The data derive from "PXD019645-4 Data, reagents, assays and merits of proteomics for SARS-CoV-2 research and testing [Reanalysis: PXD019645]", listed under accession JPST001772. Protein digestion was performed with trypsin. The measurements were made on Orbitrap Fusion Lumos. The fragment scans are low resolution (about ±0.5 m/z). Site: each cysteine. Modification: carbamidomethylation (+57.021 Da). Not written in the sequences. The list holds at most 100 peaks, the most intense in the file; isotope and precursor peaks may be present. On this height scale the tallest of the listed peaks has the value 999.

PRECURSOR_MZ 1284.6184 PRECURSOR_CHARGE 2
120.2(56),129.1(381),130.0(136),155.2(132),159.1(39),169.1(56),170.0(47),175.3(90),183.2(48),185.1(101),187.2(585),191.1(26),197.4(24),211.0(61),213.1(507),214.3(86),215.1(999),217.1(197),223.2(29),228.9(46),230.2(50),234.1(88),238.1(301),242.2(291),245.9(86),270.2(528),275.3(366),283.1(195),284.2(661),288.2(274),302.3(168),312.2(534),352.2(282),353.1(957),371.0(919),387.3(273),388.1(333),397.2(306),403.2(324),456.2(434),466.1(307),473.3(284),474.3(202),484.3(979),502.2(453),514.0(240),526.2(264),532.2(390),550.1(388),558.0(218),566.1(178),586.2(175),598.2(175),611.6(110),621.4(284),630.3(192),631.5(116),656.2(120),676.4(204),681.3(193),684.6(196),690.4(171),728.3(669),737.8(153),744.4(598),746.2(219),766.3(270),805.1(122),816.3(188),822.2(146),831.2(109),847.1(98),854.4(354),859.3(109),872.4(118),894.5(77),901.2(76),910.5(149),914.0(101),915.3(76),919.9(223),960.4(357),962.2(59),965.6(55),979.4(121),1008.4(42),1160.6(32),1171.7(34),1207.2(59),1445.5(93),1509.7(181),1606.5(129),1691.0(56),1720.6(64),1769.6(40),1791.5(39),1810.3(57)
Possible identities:
#1 DVSSLFPDVVNCM(+15.99)QTDNLELKK: 0.99
Modifications: oxidation on M13 | Elemental formula: C109H178N28O39S2 | Explained intensity: 41% | Observed mass: 2567.222 Da | Order not fixed by the main ion series: D1-V2, S4-L5, F6-P7, N11-T15, L18-E19
Marked peaks: 120.2 = immonium F; 129.1 = y1-H2O; 187.2 = a2; 215.1 = b2; 275.3 = y2; 284.2 = b3-H2O; 302.3 = b3; 371.0 = b4-H2O; 388.1 = y3; 484.3 = b5-H2O; 502.2 = b5; 621.4 = a6; 630.3 = y5; 728.3 = b7-H2O; 744.4 = y6; 746.2 = b7; 805.1 = y13++; 854.4 = y14++; 859.3 = y7; 960.4 = b9 or y8; 1509.7 = y12